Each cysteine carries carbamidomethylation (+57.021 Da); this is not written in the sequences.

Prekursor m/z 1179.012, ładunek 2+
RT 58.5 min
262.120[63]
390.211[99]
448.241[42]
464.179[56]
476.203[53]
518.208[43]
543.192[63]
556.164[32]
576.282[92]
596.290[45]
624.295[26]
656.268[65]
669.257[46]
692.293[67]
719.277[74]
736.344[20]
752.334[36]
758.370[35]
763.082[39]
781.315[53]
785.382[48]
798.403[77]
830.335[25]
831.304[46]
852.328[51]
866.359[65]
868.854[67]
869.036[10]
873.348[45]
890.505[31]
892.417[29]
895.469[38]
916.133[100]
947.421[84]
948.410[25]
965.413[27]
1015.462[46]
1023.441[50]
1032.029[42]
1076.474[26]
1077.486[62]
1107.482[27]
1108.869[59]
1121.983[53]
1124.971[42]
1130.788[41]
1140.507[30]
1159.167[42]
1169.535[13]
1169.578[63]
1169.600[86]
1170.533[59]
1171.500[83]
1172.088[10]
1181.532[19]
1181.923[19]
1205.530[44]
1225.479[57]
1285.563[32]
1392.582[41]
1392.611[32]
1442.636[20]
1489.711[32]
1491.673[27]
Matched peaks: b2 262.12, y3 390.21, b4 464.18, y5 576.28, b6 692.29, b8 866.36, y17^2 947.42, b9-NH3 948.41, b9 965.41, y9 1107.48, y20^2 1121.98, y12 1392.58, y13 1491.67
Interpretation: NFDSDISSVGIDGCWQADSQR (90%)
Elemental formula: C97H145N29O38S
Cleavages seen: 9 of 20
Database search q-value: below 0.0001
Measured neutral mass: 2356.009 Da
Residues the ladder does not order: D3-S4, D5-I6, G10-D12, G13-Q16, A17-D18, S19-R21

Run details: Source species: Homo sapiens. Conditions of this sample: material: esophagogastric junction tissue. The protease used was trypsin. Data acquired on autoflex.